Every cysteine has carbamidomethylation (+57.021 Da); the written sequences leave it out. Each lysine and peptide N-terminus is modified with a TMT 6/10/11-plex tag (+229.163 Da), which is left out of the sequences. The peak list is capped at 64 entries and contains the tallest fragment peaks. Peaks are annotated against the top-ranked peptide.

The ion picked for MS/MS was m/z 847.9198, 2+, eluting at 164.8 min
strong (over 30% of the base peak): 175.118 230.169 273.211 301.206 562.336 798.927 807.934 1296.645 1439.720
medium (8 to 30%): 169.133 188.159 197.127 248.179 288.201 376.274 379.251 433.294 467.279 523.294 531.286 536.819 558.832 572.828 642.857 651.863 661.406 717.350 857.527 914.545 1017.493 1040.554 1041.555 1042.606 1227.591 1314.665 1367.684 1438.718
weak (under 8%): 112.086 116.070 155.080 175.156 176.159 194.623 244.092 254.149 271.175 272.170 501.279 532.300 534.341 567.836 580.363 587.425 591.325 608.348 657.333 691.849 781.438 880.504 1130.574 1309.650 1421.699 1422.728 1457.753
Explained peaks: {"175.118": "y1", "288.201": "y2", "531.286": "y5", "717.350": "y7", "1017.493": "y11", "1130.574": "y12", "301.206": "b1", "271.175": "y2-17", "1296.645": "y14-98", "467.279": "b3-98", "580.363": "b4-98", "781.438": "b7-98", "880.504": "b8-98", "1309.650": "b13-98", "1422.728": "b14-98", "273.211": "a1", "798.927": "precursor-98^2", "244.092": "internal GEG", "112.086": "immonium R-17", "230.169": "tag ion"}
Interpretation: APS(ph)LGGSVGEGGEIR
Estimated probability: 99%
Mods: phosphorylation on S3; Chemical formula: C65[13C]4H117N19[15N]O27P; Taxon: Chlamydomonas reinhardtii; Precursor neutral mass: 1693.825 Da

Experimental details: Species sampled: Chlamydomonas reinhardtii. Recorded for this sample: method: TMT 6-plex, Q Exactive Plus. Cleaved with trypsin. These are HCD spectra.